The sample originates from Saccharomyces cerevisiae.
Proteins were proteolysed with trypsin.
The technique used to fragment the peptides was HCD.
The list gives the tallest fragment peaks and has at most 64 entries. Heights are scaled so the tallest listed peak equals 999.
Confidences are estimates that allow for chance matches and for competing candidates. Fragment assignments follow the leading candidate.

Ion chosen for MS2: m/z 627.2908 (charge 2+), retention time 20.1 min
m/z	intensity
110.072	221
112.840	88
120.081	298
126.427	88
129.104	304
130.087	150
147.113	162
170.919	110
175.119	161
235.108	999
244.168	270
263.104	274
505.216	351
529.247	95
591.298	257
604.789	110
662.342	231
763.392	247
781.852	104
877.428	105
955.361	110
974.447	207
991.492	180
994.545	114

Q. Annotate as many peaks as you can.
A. 235.108 a2 | 129.104 y1-H2O | 120.081 immonium F | 263.104 b2 | 591.298 y5 | 763.392 y7 | 662.342 y6 | 974.447 y9-NH3 | 147.113 y1 | 130.087 y1-NH3 | 877.428 y8

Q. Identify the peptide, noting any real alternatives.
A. {"DFNNTASEVEK": "99%"}

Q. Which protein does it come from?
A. Cardiolipin-specific deacylase 1, mitochondrial (CLD1, P53264), residues 264 to 274.

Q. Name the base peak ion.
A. The peak at m/z 235.108 is the ion a2, which here means the first 2 residues (DF), charge 1+, minus CO.

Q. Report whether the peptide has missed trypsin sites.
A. No site was missed.